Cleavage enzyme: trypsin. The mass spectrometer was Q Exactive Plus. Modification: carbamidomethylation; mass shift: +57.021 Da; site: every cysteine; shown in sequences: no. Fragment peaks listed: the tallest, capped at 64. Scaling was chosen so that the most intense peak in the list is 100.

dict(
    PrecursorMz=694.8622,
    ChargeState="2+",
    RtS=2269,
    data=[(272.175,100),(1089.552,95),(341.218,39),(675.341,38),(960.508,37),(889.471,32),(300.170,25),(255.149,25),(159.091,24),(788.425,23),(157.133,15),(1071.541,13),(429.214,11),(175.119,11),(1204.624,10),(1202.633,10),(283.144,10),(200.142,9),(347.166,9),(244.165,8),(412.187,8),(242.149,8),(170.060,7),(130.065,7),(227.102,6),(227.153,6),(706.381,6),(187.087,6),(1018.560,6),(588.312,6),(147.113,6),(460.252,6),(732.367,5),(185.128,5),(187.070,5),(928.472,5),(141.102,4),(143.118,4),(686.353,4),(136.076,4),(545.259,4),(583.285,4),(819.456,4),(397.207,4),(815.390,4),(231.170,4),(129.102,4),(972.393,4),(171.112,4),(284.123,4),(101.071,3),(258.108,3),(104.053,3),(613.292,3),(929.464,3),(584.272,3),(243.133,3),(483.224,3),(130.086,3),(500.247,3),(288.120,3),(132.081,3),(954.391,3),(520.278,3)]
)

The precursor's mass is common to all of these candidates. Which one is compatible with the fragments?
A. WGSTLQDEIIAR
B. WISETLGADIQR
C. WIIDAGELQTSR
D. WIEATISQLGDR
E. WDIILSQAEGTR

Choose D, WIEATISQLGDR.

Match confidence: 0.99
Marked peaks: Imm-Q 101.071, int. LG-CO 143.118, Imm-W 159.091, int. LG 171.112, y1 175.119, int. QL 242.149, int. IE 243.133, a2 272.175, b2 300.170, y3 347.166, b3 429.214, y4 460.252, b4 500.247, b5-H2O 583.285, y5 588.312, y6 675.341, prec-NH3++ 686.353, y7 788.425, y8 889.471, b8 929.464, y9 960.508, y10-H2O 1071.541, y10 1089.552, y11 1202.633